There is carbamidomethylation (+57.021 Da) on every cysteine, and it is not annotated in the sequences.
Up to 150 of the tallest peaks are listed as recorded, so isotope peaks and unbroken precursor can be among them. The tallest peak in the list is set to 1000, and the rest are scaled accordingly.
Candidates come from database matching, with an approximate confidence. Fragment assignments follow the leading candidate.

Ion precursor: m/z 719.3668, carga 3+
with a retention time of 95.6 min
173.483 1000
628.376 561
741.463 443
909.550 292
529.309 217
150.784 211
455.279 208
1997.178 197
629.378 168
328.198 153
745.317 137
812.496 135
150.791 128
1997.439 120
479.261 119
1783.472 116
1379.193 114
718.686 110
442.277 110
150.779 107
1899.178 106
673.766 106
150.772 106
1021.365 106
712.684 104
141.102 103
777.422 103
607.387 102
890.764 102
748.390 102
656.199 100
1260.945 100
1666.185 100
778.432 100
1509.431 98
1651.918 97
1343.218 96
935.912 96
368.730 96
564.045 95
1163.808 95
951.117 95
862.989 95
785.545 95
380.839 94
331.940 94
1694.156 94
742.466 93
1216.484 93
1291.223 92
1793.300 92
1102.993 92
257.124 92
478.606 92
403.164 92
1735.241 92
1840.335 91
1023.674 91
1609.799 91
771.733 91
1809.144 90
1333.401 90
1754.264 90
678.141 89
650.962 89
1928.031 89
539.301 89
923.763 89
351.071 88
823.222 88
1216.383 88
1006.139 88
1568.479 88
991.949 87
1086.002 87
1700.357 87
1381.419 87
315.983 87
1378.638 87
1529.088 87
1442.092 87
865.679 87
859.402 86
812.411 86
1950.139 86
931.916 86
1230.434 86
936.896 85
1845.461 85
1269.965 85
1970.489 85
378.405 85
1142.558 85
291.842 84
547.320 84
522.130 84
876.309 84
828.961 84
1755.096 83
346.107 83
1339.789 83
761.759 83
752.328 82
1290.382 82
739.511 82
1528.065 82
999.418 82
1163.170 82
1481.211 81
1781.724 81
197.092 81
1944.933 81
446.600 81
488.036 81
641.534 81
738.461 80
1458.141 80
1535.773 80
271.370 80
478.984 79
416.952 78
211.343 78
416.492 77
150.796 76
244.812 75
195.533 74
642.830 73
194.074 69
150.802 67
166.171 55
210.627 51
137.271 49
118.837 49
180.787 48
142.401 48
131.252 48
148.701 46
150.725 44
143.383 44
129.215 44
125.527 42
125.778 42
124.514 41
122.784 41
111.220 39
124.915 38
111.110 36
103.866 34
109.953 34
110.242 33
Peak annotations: y4 at 442.277, y5 +S at 529.309, y6 +V at 628.376, y7 +I at 741.463, y8 +A at 812.496, y9 +P at 909.550, y9++ at 455.279, b4 at 257.124, y3-NH3 at 328.198, y6 iso1 at 629.378, y7 iso1 at 742.466
Candidate: GAAGVLECVAGDM(ox)PAIVSPAVR (confidence 90%)
Formula: C91H154N26O30S2
Theoretical neutral mass: 2155.0766 Da
Intensity explained: 16%
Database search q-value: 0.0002
Protein: Enoyl reductase (ER) domain-containing protein (CHLRE_11g476550v5, A8J6Y3)
Observed mass: 2155.079 Da
Residues whose order the peaks leave open: G1-G4, V5-M13, P19-R22

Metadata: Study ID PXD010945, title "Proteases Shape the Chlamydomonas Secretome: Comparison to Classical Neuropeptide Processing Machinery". The sample originates from Chlamydomonas reinhardtii. Experimental condition: material: soluble secretome of mating gametes; extract: SDS-PAGE gel slice, tryptic digest. Enzyme used for proteolysis: trypsin. The spectra come from Orbitrap Fusion, and fragmentation was by HCD.